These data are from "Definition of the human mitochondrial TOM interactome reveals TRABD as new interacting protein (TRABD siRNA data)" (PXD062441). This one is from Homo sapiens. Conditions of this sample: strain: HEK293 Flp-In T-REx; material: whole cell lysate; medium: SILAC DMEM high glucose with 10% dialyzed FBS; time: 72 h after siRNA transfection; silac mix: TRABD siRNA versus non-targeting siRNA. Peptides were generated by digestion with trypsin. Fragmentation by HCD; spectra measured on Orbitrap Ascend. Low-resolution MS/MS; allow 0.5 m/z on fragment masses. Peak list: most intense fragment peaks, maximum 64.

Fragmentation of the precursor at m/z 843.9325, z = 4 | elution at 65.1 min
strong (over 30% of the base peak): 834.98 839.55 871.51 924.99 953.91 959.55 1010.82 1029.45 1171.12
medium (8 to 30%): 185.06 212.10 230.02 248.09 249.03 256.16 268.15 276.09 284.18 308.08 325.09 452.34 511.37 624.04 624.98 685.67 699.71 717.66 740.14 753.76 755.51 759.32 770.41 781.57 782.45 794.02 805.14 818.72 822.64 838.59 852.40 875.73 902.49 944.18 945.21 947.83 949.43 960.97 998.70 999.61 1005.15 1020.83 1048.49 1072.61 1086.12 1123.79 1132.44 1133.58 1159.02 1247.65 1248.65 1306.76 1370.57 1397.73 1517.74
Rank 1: QTIGNSC[+57.0215]GTIGLIHAVANNQDK[+8.0142]LGFEDGSVLK[+8.0142]
Certainty: near certain, 99%
Modifications: carbamidomethylation on C7, a heavy SILAC label on K22 and a heavy SILAC label on K32; Chemical formula: C131[13C]12H234N38[15N]4O49S; Monoisotopic mass: 3371.7115 Da; Precursor mass error: -3.1 ppm; Cleavages seen: 15 of 31; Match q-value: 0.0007; From protein: Ubiquitin carboxyl-terminal hydrolase isozyme L1 (UCHL1, P09936); Protein positions: 84-115; Taxon: Homo sapiens; Neutral mass: 3371.701 Da; Order not fixed by the main ion series: Q1-T2, G4-N5, G8-I10, G11-L12, A15-K22, E26-D27, G28-V30, L31-K32
What each peak is:
- b2-H2O, 212.10
- b2, 230.02
- y5^2, 256.16
- y2, 268.15
- y5, 511.37
- y7, 755.51
- b17-H2O^2, 838.59
- precursor-H2O^4, 839.55
- y25^3, 871.51
- y8, 902.49
- y26^3, 924.99
- y27^3, 953.91
- y9, 959.55
- y18^2, 960.97
- y29^3, 1010.82
- y19^2, 1029.45
- y10, 1072.61
- y20^2, 1086.12
- y22^2, 1171.12
- y25^2 or y12-NH3, 1306.76